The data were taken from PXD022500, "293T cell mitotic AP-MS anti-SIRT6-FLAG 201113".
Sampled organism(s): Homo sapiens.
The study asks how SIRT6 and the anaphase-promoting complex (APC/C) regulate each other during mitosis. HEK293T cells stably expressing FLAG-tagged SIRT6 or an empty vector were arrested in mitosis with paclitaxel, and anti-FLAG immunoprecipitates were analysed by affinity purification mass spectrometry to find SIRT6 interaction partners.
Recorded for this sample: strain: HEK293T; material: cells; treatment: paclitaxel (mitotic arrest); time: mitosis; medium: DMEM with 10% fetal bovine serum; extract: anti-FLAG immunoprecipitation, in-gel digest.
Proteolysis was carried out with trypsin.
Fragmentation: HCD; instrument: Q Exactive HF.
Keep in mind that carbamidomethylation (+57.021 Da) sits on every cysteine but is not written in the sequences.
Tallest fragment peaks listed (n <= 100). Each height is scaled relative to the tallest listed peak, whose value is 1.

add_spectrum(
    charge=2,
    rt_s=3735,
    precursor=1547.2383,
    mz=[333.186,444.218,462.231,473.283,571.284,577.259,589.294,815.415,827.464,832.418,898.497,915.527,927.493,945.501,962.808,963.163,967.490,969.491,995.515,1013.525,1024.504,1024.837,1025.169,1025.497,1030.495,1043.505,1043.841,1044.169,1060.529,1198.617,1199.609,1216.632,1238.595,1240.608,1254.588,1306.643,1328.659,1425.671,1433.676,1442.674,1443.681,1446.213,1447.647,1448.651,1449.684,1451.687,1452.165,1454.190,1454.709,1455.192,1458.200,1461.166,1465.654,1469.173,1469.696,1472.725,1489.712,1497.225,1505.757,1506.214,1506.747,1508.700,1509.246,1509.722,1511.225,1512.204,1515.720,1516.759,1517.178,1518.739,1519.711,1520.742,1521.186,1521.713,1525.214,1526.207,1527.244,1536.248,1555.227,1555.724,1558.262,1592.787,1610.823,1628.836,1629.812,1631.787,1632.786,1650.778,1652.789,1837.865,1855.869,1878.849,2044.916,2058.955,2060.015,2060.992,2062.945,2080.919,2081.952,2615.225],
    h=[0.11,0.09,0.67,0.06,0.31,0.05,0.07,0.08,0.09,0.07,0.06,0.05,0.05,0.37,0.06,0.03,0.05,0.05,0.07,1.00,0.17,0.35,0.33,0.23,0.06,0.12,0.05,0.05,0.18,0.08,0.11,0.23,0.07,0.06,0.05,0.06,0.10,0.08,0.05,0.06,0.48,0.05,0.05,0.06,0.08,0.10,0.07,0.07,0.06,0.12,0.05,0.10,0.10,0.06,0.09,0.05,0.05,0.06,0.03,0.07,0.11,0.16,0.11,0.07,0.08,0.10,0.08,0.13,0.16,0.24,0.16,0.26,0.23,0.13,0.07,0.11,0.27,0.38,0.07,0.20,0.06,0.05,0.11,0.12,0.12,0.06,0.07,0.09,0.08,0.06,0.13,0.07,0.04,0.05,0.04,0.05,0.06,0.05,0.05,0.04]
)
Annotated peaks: 333.186 [y3], 462.231 [y4], 577.259 [y5], 832.418 [y8], 945.501 [y9], 1060.529 [y10], 1216.632 [y11], 1454.190 [y25 2+], 1518.739 [y26 2+], 571.284 [b5], 898.497 [b8], 1013.525 [b9], 1199.609 [b10], 1328.659 [b11], 1443.681 [b12], 444.218 [y4-H2O], 927.493 [y9-H2O], 1043.505 [y10-NH3], 1198.617 [y11-H2O], 1433.676 [y13-NH3], 1632.786 [y15-H2O], 2062.945 [y18-H2O], 1509.722 [y26-H2O 2+], 995.515 [b9-H2O], 1425.671 [b12-H2O], 2615.225 [b23-NH3], 1451.687 [b26-NH3 2+]
First choice: GELRDTILDWEDSLPDRDLALADEASR, carrying a sodium ion in place of a proton (+21.982 Da) at an undetermined site
Est. probability: 0.90
Observed mass: 3092.462 Da